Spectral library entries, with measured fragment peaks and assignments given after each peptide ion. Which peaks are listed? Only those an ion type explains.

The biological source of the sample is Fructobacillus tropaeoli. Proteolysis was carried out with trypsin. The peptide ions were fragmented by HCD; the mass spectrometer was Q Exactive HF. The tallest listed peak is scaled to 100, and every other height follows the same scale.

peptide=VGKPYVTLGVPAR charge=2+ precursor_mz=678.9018
812.495 | 2 y8
713.429 | 9 y7
612.381 | 4 y6
600.856 | 2 y11^2+
545.304 | 1 b5
499.297 | 10 y5
442.275 | 2 y4
382.244 | 2 b4
360.191 | 7 int PYV
343.208 | 8 y3
326.182 | 4 y3-NH3
285.192 | 6 b3
261.123 | 12 int PY
246.156 | 6 y2
233.128 | 8 int PY-CO
226.154 | 1 int KP
201.122 | 1 int VT
186.123 | 55 int GK
175.119 | 8 y1
173.128 | 3 int VT-CO
171.113 | 1 int LG
169.097 | 1 int PA
158.092 | 1 y1-NH3
157.096 | 2 b2
143.117 | 4 int LG-CO
141.102 | 1 int PA-CO
136.076 | 2 imm. Y
129.102 | 100 a2
86.097 | 19 imm. L/I
84.081 | 15 imm. K-NH3
74.061 | 2 imm. T
72.081 | 8 imm. V
70.066 | 11 imm. P
ID confidence: 0.99

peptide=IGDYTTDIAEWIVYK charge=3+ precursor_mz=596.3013
766.320 | 3 b7
708.406 | 5 y5
532.239 | 1 b5-H2O
522.331 | 3 y4
500.251 | 3 int IAEW
429.211 | 2 int EWI
411.201 | 2 int EWI-H2O
409.245 | 9 y3
387.168 | 4 int AEW
318.132 | 2 int TTD
316.129 | 3 int EW
310.176 | 16 y2
300.171 | 3 int WI
292.167 | 2 y2-H2O
286.139 | 6 b3
279.096 | 1 int DY
272.175 | 3 int WI-CO
265.119 | 3 int YT
263.141 | 2 int VY
237.123 | 8 int YT-CO
235.144 | 1 int VY-CO
217.082 | 2 int TD
201.087 | 4 int AE
185.129 | 2 int IA
173.092 | 4 int AE-CO
171.113 | 3 b2
159.091 | 13 imm. W
157.133 | 2 int IA-CO
147.113 | 11 y1
143.118 | 2 a2
136.076 | 10 imm. Y
130.087 | 4 y1-NH3
129.102 | 7 y1-H2O
102.055 | 8 imm. E
88.040 | 5 imm. D
86.097 | 100 imm. L/I
84.081 | 6 imm. K-NH3
84.045 | 4 imm. E-H2O
74.061 | 6 y1^2+
72.081 | 11 imm. V
ID confidence: 0.99

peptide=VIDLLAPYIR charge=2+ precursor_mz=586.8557
960.542 | 3 y8
845.525 | 3 y7
732.439 | 16 y6
619.355 | 35 y5
602.327 | 2 y5-NH3
548.318 | 27 y4
531.291 | 7 y4-NH3
441.272 | 9 b4
413.278 | 4 a4
374.207 | 2 int PYI
342.202 | 17 int IDL
332.160 | 3 int APY
328.186 | 50 b3
298.212 | 2 int LLA
271.176 | 3 y2-NH3
261.124 | 4 int PY
229.117 | 13 int ID
227.175 | 4 int LL
213.160 | 30 b2
201.123 | 8 int ID-CO
199.181 | 2 int LL-CO
185.165 | 96 a2
175.119 | 15 y1
169.097 | 2 int AP
141.102 | 2 int AP-CO
136.076 | 2 imm. Y
86.097 | 100 imm. L/I
72.081 | 82 imm. V
70.066 | 12 imm. P
ID confidence: 0.99